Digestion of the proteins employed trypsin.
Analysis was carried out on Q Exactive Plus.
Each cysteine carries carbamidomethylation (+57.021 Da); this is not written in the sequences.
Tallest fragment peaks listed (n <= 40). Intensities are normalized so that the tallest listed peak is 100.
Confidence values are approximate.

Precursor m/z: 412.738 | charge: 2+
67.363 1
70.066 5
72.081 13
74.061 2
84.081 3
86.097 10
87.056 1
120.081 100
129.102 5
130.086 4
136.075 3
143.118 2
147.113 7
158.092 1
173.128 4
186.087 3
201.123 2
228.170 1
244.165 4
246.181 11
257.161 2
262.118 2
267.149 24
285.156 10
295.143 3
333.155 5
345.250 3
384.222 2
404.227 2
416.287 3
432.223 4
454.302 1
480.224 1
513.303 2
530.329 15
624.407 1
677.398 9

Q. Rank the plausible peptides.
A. {"FFNAVVK": 0.99}

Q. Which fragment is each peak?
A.
  147.113 y1
  246.181 y2
  345.250 y3
  416.287 y4
  530.329 y5
  677.398 y6
  295.143 b2
  480.224 b4
  129.102 y1-H2O
  130.086 y1-NH3
  228.170 y2-H2O
  513.303 y5-NH3
  267.149 a2
  404.227 prec-NH3 2+
  158.092 int NA-CO
  186.087 int NA
  262.118 int FN
  285.156 int NAV
  333.155 int FNA
  384.222 int NAVV
  432.223 int FNAV
  72.081 immonium V
  84.081 immonium K-NH3
  87.056 immonium N
  120.081 immonium F

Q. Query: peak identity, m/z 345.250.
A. The ion y3 gives the peak at m/z 345.250; it corresponds to the last 3 residues (VVK), charge 1+.

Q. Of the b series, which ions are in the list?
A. b2 and b4.

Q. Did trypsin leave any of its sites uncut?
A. Count: 0.